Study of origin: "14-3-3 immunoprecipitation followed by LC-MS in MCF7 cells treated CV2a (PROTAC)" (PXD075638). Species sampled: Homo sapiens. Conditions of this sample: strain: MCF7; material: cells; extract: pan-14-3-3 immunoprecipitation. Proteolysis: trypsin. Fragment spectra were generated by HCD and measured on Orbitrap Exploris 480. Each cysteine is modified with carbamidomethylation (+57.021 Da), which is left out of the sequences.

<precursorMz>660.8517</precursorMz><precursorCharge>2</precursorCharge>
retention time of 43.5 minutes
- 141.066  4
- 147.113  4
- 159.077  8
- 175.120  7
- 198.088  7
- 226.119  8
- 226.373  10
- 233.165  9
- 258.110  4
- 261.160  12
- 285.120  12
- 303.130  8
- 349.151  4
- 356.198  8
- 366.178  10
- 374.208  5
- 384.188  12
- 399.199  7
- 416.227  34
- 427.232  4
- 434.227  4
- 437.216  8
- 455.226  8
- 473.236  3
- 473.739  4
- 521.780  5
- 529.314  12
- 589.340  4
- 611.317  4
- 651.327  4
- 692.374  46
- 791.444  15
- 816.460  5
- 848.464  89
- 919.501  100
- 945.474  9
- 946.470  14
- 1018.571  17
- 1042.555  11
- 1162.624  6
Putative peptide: GTGSVAGVYLPGSR
Confidence: firm
Not ruled out: none found
Mods: none; Precursor mass error: +4.1 ppm; Explained intensity: 74%; Bonds covered: 9 of 13; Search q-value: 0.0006; From protein: Plectin (PLEC, Q15149); Location: 3825-3838; Organism: Homo sapiens; Observed mass: 1319.689 Da; Peptide ends: one end was not made by the enzyme; Residues whose order the peaks leave open: G1-T2, G3-S4, P11-S13
Ion assignments:
- 141.066  4 [b2-H2O]
- 147.113  4 [?]
- 159.077  8 [b2]
- 175.120  7 [y1]
- 198.088  7 [b3-H2O]
- 226.119  8 [?]
- 226.373  10 [?]
- 233.165  9 [?]
- 258.110  4 [?]
- 261.160  12 [?]
- 285.120  12 [b4-H2O]
- 303.130  8 [b4]
- 349.151  4 [?]
- 356.198  8 [?]
- 366.178  10 [?]
- 374.208  5 [internal YLP]
- 384.188  12 [b5-H2O]
- 399.199  7 [y4-NH3]
- 416.227  34 [y4]
- 427.232  4 [?]
- 434.227  4 [?]
- 437.216  8 [?]
- 455.226  8 [b6-H2O]
- 473.236  3 [b6]
- 473.739  4 [?]
- 521.780  5 [?]
- 529.314  12 [y5]
- 589.340  4 [?]
- 611.317  4 [b8-H2O]
- 651.327  4 [?]
- 692.374  46 [y6]
- 791.444  15 [y7]
- 816.460  5 [?]
- 848.464  89 [y8]
- 919.501  100 [y9]
- 945.474  9 [?]
- 946.470  14 [?]
- 1018.571  17 [y10]
- 1042.555  11 [?]
- 1162.624  6 [y12]